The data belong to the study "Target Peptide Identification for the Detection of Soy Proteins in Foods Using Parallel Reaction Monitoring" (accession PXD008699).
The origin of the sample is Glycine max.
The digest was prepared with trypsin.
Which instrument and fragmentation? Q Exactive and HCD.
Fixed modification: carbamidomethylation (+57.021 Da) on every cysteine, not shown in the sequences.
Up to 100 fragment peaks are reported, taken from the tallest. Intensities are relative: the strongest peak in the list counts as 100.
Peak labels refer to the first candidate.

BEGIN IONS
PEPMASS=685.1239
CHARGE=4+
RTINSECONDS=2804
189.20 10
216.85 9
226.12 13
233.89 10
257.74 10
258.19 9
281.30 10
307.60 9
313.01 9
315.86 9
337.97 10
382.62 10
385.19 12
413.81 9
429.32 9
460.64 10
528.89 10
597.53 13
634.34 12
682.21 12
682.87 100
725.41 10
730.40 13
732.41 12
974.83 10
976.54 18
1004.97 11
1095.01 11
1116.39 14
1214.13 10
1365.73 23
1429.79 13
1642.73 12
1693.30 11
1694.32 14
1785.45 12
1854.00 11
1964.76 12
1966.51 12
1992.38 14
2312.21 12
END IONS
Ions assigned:
976.54: y9
634.34: y12++
682.87: y13++
732.41: y14++
ID: ISADLKPGM[Oxidation]VFVVPPGHPFVTIASNK - possible, 60%